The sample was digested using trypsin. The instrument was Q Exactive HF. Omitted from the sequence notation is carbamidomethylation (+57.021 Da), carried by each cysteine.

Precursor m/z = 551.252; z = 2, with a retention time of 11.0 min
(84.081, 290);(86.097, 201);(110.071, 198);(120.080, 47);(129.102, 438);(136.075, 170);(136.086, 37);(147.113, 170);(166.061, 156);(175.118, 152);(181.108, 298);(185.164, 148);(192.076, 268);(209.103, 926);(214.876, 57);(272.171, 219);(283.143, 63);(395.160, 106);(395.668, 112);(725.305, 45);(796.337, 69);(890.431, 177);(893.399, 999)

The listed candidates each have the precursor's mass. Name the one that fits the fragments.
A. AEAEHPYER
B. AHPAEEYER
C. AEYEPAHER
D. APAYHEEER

B (AHPAEEYER). Count of matched b and y ions: 1 for A, 5 for B, 1 for C and 1 for D.

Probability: 99%
Fragment matches:
110.07,Imm-H
136.08,Imm-Y
175.12,y1
181.11,a2
209.10,b2
725.31,y5
796.34,y6
893.40,y7